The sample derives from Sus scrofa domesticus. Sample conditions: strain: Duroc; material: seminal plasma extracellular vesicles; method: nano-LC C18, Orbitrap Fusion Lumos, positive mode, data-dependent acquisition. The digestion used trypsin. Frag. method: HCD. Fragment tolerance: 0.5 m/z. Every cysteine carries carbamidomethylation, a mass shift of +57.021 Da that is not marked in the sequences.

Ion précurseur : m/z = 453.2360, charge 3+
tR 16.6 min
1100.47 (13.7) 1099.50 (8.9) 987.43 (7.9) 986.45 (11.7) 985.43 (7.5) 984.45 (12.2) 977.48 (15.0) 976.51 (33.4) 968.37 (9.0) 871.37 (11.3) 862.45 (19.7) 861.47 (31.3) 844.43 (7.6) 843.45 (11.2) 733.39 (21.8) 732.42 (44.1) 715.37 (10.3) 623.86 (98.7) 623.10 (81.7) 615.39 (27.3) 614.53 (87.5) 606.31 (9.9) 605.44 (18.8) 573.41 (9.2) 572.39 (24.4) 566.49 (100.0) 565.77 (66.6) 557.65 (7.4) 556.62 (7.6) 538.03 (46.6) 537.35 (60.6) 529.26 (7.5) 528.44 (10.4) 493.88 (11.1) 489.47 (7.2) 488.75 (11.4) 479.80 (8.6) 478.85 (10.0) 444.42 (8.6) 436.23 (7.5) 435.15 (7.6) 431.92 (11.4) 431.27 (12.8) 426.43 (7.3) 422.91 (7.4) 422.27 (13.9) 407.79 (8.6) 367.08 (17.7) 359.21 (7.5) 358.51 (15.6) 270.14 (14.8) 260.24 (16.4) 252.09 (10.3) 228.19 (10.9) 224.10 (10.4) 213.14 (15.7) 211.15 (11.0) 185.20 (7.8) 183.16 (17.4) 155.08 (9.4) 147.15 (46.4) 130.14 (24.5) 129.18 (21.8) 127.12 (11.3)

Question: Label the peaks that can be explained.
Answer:
m/z 147.15: y1 +K
m/z 260.24: y2 +I
m/z 359.21: y3 +V
m/z 572.39: y5 +GR
m/z 732.42: y6 +C
m/z 861.47: y7 +E
m/z 431.27: y7^2
m/z 976.51: y8 +D
m/z 488.75: y8^2
m/z 537.35: y9^2 +P
m/z 565.77: y10^2 +G
m/z 623.10: y11^2 +N
m/z 228.19: b2 +IN
m/z 129.18: y1-H2O
m/z 130.14: y1-NH3
m/z 715.37: y6-NH3
m/z 528.44: y9-H2O^2
m/z 211.15: b2-NH3
m/z 422.27: b8^2 or y7-H2O^2
m/z 843.45: b8 or y7-H2O
m/z 573.41: y5 13C
m/z 733.39: y6 13C
m/z 862.45: y7 13C
m/z 977.48: y8 13C

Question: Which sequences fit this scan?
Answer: INGPDECGRVIK (high, 99%)

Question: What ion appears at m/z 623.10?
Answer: The ion observed at m/z 623.10 is y11^2. It represents the last 11 residues (NGPDECGRVIK), charge 2+.

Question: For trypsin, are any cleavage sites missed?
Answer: missed=1; after R9.

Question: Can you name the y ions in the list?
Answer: y1, y2, y3, y5, y6, y7, y8, y9, y10 and y11.

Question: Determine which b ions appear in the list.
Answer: b2.